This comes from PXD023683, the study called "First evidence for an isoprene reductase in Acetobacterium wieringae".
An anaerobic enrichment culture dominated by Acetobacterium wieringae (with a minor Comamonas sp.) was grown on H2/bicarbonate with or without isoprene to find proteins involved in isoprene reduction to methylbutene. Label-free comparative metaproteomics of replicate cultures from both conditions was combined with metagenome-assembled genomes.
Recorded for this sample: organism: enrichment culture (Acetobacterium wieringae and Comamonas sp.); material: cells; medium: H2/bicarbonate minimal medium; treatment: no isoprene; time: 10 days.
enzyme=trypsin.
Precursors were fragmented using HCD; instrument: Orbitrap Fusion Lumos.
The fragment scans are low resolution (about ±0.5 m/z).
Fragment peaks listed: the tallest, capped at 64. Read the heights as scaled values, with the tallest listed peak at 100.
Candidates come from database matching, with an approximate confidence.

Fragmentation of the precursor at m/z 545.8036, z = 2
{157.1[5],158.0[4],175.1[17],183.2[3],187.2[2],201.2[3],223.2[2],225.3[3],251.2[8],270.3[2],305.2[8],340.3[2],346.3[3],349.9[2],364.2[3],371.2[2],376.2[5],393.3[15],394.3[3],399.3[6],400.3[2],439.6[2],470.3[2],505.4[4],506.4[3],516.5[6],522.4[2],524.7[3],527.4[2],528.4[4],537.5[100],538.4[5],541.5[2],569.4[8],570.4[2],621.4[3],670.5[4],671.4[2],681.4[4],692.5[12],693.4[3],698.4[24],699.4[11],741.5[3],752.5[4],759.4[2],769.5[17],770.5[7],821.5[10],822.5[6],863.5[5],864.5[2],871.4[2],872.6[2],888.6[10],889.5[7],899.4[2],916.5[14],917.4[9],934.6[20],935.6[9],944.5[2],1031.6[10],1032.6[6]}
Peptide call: RLEAVEAFR - very high
Molecular formula: C48H79N15O14
Calculated mass: 1089.5931 Da
Mass error: -0.4 ppm
Explained intensity: 53%
Cleavages seen: 8 of 8
Residues whose order the peaks leave open: none
Matched peaks:
m/z 698.4: b6
m/z 934.6: y8
m/z 769.5: b7
m/z 175.1: y1
m/z 393.3: y3
m/z 916.5: b8
m/z 692.5: y6
m/z 699.4: b6 M+1
m/z 821.5: y7
m/z 888.6: a8
m/z 917.4: b8 M+1
m/z 935.6: y8 M+1
m/z 569.4: b5
m/z 305.2: y2-NH3
m/z 770.5: b7 M+1
m/z 822.5: y7 M+1
m/z 399.3: b3
m/z 376.2: y3-NH3
m/z 157.1: y1-H2O
m/z 670.5: a6
m/z 681.4: b6-NH3
m/z 752.5: b7-NH3
m/z 741.5: a7
m/z 693.4: y6 M+1
m/z 621.4: y5
m/z 394.3: y3 M+1
m/z 470.3: b4
m/z 400.3: b3 M+1
m/z 570.4: b5 M+1